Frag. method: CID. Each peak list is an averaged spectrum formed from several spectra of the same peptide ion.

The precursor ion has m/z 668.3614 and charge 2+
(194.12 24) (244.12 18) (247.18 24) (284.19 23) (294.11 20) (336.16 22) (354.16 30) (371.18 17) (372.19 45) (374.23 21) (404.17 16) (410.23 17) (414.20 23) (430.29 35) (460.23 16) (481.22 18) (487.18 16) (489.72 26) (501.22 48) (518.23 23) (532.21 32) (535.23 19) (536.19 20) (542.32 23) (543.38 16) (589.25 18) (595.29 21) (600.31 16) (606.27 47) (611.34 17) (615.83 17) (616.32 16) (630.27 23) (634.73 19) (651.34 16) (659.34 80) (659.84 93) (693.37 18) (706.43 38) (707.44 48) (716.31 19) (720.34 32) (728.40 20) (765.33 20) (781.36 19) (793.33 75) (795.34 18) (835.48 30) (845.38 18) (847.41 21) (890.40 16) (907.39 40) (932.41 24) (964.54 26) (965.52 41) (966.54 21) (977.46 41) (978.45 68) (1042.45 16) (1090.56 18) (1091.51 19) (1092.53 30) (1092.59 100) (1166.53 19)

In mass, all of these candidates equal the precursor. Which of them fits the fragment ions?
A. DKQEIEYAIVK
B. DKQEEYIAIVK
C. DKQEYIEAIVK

The answer is B, DKQEEYIAIVK. The b and y ions that match come to 9 for A, 13 for B and 9 for C.

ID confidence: confident, 99%
Marked peaks: 430.29 is y4+, 543.38 is y5+, 706.43 is y6+, 835.48 is y7+, 964.54 is y8+, 1092.59 is y9+, 372.19 is b3+, 501.22 is b4+, 630.27 is b5+, 793.33 is b6+, 977.46 is b8+, 1090.56 is b9+, 595.29 is b10++, 354.16 is b3-H2O+, 765.33 is a6+, 659.34 is parent-H2O++, 659.84 is parent-NH3++, 535.23 is internal EEYI